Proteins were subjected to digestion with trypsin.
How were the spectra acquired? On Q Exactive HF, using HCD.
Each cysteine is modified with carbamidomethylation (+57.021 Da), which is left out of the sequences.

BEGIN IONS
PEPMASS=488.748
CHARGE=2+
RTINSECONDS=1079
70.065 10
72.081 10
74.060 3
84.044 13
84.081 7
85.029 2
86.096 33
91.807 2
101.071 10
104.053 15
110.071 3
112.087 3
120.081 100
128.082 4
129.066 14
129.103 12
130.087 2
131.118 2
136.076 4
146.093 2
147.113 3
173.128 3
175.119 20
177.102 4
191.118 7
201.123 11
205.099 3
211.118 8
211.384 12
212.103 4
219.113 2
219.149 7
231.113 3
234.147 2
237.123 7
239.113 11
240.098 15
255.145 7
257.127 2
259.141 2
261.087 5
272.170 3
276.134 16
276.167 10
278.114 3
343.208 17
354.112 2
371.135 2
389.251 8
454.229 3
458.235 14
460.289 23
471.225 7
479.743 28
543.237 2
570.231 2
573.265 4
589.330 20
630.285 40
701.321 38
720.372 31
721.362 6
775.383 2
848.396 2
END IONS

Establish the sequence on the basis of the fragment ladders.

For precursor m/z 488.748 and charge 2+: neutral mass 975.481 Da.

For the y series, read from the C-terminus and start from water plus a proton (19.018):
y1 175.119: +156.101 = R
y2 276.167: +101.048 = T
y3 389.251: +113.084 = L/I
y4 460.289: +71.038 = A
y5 589.330: +129.041 = E
y6 720.372: +131.042 = M
Remaining mass between the last y ion and MH+: 256.12 = a gap consistent with Q + Q

So far the sequence reads <256.12>MEALTR, with masses in place of the unread parts. Leu and Ile weigh the same, so both are written L.

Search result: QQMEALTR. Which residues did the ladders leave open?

QQ accounts for the 256.12 gap (calc. 256.117).
Total: 975.481 Da calculated, 975.481 Da from the precursor.

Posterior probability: 99%
Explained peaks:
74.06,imm(T)
84.04,imm(E-H2O)
86.10,imm(L/I)
101.07,a1
104.05,imm(M)
112.09,imm(R-NH3)
175.12,y1
239.11,b2-H2O
240.10,b2-NH3
257.13,b2
259.14,y2-NH3
276.17,y2
371.14,b3-NH3
389.25,y3
460.29,y4
479.74,p-H2O++
570.23,b5-H2O
589.33,y5
720.37,y6